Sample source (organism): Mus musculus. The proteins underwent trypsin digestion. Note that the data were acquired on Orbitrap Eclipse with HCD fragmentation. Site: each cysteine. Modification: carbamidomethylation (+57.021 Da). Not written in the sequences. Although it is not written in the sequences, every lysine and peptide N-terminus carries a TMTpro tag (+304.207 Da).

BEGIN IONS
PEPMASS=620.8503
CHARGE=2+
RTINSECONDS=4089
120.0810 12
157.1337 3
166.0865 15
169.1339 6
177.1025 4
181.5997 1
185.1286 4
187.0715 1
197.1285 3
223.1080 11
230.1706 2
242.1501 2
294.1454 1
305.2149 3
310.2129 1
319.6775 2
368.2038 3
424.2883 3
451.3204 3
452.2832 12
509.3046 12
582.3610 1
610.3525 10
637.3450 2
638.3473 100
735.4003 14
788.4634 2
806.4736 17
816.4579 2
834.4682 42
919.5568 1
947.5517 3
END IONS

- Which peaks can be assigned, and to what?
  166.09  y1
223.11  y2
294.15  y3
452.28  b1
509.30  b2
638.35  b3
735.40  b4
834.47  b5
947.55  b6
816.46  b5-H2O
424.29  a1
610.35  a3
806.47  a5
919.56  a6
157.13  internal-LA-CO
169.13  internal-PV-CO
185.13  internal-LA
187.07  internal-GE
197.13  internal-PV
242.15  internal-LAG
310.21  internal-PVL
120.08  immonium F
305.21  whole tag

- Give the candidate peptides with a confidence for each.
  FGEPVLAGF
Estimated confidence: high
Lower-ranked matches: nothing close

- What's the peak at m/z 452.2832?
  Peak m/z 452.2832 -> b1: the first residue (F), charge 1+.

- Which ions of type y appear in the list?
  y1, y2 and y3.

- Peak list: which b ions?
  b1, b2, b3, b4, b5 and b6.

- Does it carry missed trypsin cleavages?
  The peptide contains none.